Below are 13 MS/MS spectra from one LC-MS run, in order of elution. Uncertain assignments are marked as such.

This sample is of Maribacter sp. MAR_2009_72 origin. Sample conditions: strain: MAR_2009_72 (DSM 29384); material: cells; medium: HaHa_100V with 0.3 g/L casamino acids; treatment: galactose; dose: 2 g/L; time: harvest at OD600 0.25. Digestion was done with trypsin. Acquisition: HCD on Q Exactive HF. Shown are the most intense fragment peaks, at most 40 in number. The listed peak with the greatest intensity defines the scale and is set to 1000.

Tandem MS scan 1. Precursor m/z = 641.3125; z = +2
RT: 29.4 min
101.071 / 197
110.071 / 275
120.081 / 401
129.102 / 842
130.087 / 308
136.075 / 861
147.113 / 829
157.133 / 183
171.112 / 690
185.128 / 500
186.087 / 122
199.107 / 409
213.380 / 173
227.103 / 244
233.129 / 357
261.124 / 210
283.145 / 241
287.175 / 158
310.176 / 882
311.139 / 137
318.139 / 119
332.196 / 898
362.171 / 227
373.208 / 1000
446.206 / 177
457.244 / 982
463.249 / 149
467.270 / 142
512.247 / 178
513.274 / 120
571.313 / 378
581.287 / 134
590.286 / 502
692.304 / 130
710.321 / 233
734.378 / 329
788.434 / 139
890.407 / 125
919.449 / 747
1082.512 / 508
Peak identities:
imm Q	101.071
y1-H2O	129.102
y1-NH3	130.087
imm Y	136.075
y1	147.113
a2	171.112
internal GQ	186.087
b2	199.107
internal PE	227.103
internal PY-CO	233.129
internal PY	261.124
b3	362.171
y3	373.208
internal PYGQ	446.206
y5	571.313
y10-H2O 2+	581.287
y10 2+	590.286
b6-H2O	692.304
b6	710.321
y6	734.378
b8-H2O	890.407
y8	919.449
y9	1082.512
Rank 1: TPYGQYPTPEK with an M+1 precursor (99%)
PTMs: none; Theoretical neutral mass: 1279.6085 Da; Order not fixed by the main ion series: G4-Q5, P7-T8, P9-E10

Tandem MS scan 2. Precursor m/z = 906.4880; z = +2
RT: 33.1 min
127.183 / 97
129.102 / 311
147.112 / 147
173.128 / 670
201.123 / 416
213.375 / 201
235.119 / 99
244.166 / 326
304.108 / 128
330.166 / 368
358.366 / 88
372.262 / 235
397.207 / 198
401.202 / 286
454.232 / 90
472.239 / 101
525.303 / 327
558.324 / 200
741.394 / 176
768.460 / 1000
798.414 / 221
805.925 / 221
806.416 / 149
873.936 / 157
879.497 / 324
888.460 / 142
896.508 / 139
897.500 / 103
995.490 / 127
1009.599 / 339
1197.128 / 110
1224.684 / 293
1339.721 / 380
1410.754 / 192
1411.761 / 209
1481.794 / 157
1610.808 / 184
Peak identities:
y1-H2O	129.102
y1	147.112
a2	173.128
b2	201.123
y2	244.166
b3	330.166
y3	372.262
internal PLGE	397.207
b4	401.202
b5-H2O	454.232
b5	472.239
internal PLGEK	525.303
y5	558.324
y14 2+	741.394
y7	768.460
y15 2+	805.925
y8-NH3	879.497
y9	1009.599
y11	1224.684
y12	1339.721
y13	1410.754
y13 M+1	1411.761
y14	1481.794
Rank 1: TVEAADSQLQPLGEKPK with an M+1 precursor (99%)
PTMs: none; Theoretical neutral mass: 1809.9472 Da; Order not fixed by the main ion series: T1-V2, S7-Q8, L9-Q10, P11-L12, G13-E14

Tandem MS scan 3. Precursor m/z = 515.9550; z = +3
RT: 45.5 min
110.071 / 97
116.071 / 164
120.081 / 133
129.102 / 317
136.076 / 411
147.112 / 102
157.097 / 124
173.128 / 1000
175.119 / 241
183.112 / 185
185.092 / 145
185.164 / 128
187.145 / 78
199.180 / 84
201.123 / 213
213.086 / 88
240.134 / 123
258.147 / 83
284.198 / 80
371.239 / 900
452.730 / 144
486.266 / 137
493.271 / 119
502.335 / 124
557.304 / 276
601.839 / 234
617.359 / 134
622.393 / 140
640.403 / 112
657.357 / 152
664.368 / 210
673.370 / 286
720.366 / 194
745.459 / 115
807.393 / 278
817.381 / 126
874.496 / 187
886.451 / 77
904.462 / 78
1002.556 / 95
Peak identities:
internal GV-CO	129.102
imm Y	136.076
internal GV	157.097
y1	175.119
internal PS	185.092
internal DP	213.086
b2-H2O	240.134
b2	258.147
internal ILG	284.198
y3	371.239
y8 2+	452.730
y4	486.266
y5	557.304
b6-H2O	622.393
b6	640.403
y6	720.366
y7	807.393
y8-H2O	886.451
y8	904.462
Rank 1: EKILGVPSYADPVR with an M+2 precursor (99%)
PTMs: none; Theoretical neutral mass: 1542.8406 Da; Order not fixed by the main ion series: E1-K2, I3-V6, P12-V13

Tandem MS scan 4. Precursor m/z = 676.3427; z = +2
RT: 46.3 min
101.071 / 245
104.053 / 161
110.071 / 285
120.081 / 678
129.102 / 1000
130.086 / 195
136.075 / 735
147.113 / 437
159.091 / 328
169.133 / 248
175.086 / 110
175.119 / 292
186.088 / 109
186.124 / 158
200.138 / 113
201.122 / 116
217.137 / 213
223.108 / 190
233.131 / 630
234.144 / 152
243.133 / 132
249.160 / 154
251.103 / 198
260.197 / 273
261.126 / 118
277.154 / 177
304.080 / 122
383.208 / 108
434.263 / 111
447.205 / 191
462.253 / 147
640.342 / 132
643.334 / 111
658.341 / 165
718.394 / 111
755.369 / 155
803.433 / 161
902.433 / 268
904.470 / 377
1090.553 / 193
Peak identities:
imm Q	101.071
imm M	104.053
y1-H2O	129.102
y1-NH3	130.086
y1	147.113
imm W	159.091
a2	233.131
y2	260.197
b2	261.126
b3-CH4SO	383.208
b3	447.205
y4	462.253
y7	803.433
y8	904.470
y9	1090.553
Rank 1: M[Oxidation]LWTNQVSDLK with an M+1 precursor (99%)
PTMs: oxidation on M1; Theoretical neutral mass: 1349.6649 Da; Order not fixed by the main ion series: M1-L2, N5-V7, S8-D9

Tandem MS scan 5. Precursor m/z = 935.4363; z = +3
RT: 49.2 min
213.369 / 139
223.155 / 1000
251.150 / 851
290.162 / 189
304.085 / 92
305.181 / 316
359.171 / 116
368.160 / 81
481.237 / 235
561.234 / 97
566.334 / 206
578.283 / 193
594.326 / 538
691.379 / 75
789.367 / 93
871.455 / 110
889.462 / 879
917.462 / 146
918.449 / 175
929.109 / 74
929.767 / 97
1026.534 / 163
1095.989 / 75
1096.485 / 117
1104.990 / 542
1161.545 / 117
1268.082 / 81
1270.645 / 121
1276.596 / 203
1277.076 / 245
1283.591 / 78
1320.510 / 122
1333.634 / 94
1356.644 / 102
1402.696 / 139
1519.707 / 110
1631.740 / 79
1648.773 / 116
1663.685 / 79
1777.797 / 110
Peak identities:
a2	223.155
b2	251.150
y3	305.181
internal PFN	359.171
b4	481.237
internal PFNSD	561.234
a5	566.334
y6	578.283
b5	594.326
b6	691.379
y9-H2O	871.455
y9	889.462
precursor-NH3 3+	929.109
y10	1026.534
y20-H2O 2+	1095.989
y20-NH3 2+	1096.485
y20 2+	1104.990
y21 2+	1161.545
y23-NH3 2+	1268.082
y23 2+	1276.596
b11	1283.591
y13	1356.644
y14	1519.707
y15-NH3	1631.740
y15	1648.773
Rank 1: HITELPFNSDEYSNEHPTLSADGTK with an M+2 precursor (90%)
PTMs: none; Theoretical neutral mass: 2801.2780 Da; Order not fixed by the main ion series: H1-I2, T3-E4, F7-D10, S13-E15, P17-L19, S20-D22, G23-K25

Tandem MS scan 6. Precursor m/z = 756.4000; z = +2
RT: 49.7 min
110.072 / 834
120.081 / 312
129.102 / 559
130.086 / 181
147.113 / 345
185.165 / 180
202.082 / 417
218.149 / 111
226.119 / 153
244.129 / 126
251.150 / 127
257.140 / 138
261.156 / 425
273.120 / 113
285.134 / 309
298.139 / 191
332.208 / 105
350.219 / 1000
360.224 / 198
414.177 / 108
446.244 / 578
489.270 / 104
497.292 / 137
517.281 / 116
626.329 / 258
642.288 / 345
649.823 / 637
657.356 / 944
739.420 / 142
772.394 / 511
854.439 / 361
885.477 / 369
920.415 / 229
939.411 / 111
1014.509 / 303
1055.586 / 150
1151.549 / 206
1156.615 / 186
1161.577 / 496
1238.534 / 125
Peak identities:
imm H	110.072
imm F	120.081
y1-H2O	129.102
y1-NH3	130.086
y1	147.113
a2	185.165
y2-NH3	244.129
internal IH	251.150
internal HF-CO	257.140
y2	261.156
internal HF	285.134
internal PAE	298.139
b3-H2O	332.208
b3	350.219
y3	360.224
internal HFE	414.177
y4	489.270
b4	497.292
b5	626.329
y11 2+	649.823
y6	657.356
b6	739.420
y7	772.394
b7	854.439
y8	885.477
y9	1014.509
y10	1161.577
Rank 1: VIHFEIDPAEVNK with an M+1 precursor (99%)
PTMs: none; Theoretical neutral mass: 1509.7827 Da; Order not fixed by the main ion series: V1-I2, P8-A9

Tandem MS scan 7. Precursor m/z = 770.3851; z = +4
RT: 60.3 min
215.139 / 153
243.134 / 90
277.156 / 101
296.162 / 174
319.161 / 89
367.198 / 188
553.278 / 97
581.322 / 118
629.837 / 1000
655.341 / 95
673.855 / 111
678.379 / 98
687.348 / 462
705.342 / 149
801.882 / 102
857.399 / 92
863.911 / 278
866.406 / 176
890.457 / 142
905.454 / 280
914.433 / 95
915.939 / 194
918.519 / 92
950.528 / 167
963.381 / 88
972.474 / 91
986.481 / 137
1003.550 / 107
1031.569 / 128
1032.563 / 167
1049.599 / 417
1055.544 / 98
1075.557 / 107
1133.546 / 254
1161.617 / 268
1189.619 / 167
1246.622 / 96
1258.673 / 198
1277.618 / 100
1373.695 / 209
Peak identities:
a2	215.139
b2	243.134
y13 2+	687.348
y6	705.342
y15 2+	801.882
y16-H2O 2+	857.399
y16 2+	866.406
y8	905.454
y17 2+	915.939
y18 2+	972.474
b9	986.481
y10	1075.557
b10	1133.546
y11	1189.619
b11	1246.622
y13	1373.695
Rank 1: IEDDKNITGFIVENDPSNGISLGDEEKK with an M+2 precursor (90%)
PTMs: none; Theoretical neutral mass: 3075.4884 Da; Order not fixed by the main ion series: I1-E2, D3-G9, N14-D15, P16-S17, G19-I20, S21-L22, G23-K28

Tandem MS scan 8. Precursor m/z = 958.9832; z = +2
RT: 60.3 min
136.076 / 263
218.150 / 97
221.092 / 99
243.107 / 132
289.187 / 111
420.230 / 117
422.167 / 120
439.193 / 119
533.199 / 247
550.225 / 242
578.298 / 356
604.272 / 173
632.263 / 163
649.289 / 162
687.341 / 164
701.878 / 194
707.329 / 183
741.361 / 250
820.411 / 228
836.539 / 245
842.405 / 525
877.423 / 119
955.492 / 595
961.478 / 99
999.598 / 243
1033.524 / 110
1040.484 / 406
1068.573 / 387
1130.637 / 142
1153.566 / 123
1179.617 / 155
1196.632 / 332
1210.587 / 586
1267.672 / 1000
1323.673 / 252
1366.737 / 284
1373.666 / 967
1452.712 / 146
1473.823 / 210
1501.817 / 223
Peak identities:
imm Y	136.076
y2	218.150
b2	221.092
internal NQ	243.107
y3	289.187
y4	420.230
b4	422.167
b5-NH3	533.199
b5	550.225
y6	578.298
b6-NH3	632.263
b6	649.289
y7	741.361
y8	842.405
y9	955.492
b9	961.478
y10	1068.573
y11-NH3	1179.617
y11	1196.632
y12	1267.672
y13	1366.737
Rank 1: YGSNQVAQIITYGTMAAK with an M+1 precursor (99%)
PTMs: none; Theoretical neutral mass: 1914.9509 Da; Order not fixed by the main ion series: Y1-G2, S3-N4, G13-T14, A17-K18

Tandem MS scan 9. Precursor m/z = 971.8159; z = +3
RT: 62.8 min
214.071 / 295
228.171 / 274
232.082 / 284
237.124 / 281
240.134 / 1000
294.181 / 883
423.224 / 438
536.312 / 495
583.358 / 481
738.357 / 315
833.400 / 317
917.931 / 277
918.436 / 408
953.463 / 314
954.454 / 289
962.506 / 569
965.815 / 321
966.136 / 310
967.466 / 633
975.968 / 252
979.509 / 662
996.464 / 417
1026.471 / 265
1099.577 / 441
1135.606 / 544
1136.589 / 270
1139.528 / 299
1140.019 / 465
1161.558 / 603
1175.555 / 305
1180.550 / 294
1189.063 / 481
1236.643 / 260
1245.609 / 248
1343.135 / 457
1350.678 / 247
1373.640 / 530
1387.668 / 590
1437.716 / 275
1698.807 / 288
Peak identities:
b2	228.171
y2	294.181
y3	423.224
y4	536.312
b13 2+	738.357
b17 2+	917.931
b17 2+ M+1	918.436
b8	962.506
precursor-NH3 3+	965.815
b18 2+	967.466
y18 2+	975.968
y8	979.509
b9	1099.577
y10	1135.606
b21 2+	1139.528
b22-NH3 2+	1180.550
b22 2+	1189.063
y11	1236.643
b23 2+	1245.609
y24 2+	1343.135
y12	1350.678
y13	1437.716
y16	1698.807
Rank 1: KVTMQNLFHDGGFSNTGVSQEVIEKF with an M+1 precursor (99%)
PTMs: none; Theoretical neutral mass: 2911.4174 Da; Order not fixed by the main ion series: K1-V2, T3-F8, G11-F13, S19-E21, K25-F26

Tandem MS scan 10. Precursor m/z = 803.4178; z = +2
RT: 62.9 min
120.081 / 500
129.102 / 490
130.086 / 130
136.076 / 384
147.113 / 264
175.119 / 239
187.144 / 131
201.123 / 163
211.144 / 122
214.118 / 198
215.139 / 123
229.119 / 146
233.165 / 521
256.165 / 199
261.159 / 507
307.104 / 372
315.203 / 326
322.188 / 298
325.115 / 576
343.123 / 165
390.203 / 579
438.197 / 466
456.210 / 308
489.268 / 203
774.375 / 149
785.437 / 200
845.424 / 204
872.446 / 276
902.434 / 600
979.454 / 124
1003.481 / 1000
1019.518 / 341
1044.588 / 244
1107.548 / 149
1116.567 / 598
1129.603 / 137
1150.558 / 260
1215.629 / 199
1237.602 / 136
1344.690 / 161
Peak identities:
imm F	120.081
y1	175.119
internal IT-CO	187.144
internal EV-CO	201.123
internal IT	215.139
internal EV	229.119
a2	233.165
b2	261.159
b3	390.203
b4	489.268
y6	774.375
y8	902.434
y9	1003.481
y10	1116.567
y11	1215.629
Rank 1: FLEVITGAEENINR with an M+1 precursor (99%)
PTMs: none; Theoretical neutral mass: 1603.8206 Da; Order not fixed by the main ion series: F1-L2, G7-A8, E9-N13

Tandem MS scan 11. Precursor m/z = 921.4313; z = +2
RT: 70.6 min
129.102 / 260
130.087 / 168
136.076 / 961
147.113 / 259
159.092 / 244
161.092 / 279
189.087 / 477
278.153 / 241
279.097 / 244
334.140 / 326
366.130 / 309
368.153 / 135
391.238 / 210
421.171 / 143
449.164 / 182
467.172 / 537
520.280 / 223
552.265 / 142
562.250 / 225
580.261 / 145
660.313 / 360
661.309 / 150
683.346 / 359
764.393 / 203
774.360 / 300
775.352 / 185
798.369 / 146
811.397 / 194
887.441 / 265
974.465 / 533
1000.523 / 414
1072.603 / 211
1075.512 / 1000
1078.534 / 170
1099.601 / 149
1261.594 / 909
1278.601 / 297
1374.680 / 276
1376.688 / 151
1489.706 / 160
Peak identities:
y1-H2O	129.102
y1-NH3	130.087
imm Y	136.076
y1	147.113
imm W	159.092
a2	161.092
b2	189.087
y2	278.153
internal YD	279.097
b3-H2O	334.140
internal SYD	366.130
y3	391.238
internal QYE	421.171
b4-H2O	449.164
b4	467.172
y4	520.280
a5	552.265
b5-H2O	562.250
b5	580.261
y5	683.346
y6	811.397
y7	974.465
y8	1075.512
y9	1261.594
y10	1374.680
y11	1489.706
Rank 1: TSYDLWTYQYEIMK with an M+1 precursor (99%)
PTMs: none; Theoretical neutral mass: 1839.8389 Da; Order not fixed by the main ion series: T1-S2

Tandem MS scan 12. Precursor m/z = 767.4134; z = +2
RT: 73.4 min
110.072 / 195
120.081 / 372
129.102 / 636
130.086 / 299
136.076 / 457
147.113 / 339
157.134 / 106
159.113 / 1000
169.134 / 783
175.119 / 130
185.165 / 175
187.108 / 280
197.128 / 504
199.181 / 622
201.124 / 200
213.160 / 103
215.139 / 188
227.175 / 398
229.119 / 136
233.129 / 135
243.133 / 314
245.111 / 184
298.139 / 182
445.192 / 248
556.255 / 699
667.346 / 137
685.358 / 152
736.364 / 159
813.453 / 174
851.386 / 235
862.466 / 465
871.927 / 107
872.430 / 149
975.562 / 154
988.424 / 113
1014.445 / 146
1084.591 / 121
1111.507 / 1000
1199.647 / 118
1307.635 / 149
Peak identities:
y1-H2O	129.102
y1-NH3	130.086
imm Y	136.076
y1	147.113
b3-H2O	298.139
b4	445.192
y7	862.466
y8	975.562
y10-H2O	1199.647
Rank 1: DSIEIIPVLEYNK with an M+1 precursor (85%); alternatively something else (15%)
PTMs: none; Theoretical neutral mass: 1531.8134 Da; Order not fixed by the main ion series: D1-E4, P7-N12

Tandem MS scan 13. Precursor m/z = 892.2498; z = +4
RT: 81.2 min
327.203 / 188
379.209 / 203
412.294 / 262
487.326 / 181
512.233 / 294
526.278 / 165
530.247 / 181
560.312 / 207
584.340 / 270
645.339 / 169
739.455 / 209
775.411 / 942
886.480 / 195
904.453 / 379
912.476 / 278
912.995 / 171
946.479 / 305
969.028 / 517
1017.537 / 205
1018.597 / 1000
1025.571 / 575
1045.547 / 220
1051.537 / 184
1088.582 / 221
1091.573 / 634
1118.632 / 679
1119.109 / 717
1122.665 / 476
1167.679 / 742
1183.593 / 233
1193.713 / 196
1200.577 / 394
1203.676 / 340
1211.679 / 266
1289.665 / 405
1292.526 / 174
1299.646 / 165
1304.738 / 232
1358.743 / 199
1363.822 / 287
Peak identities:
y4-H2O	412.294
b5-H2O	512.233
b5	530.247
y20 2+	1018.597
y11	1122.665
y12	1193.713
y14	1363.822
Rank 1: DIETAISTLGATNQLPSYLVIGLAPDGGRLPLVAK with an M+2 precursor (55%); alternatively something else (45%)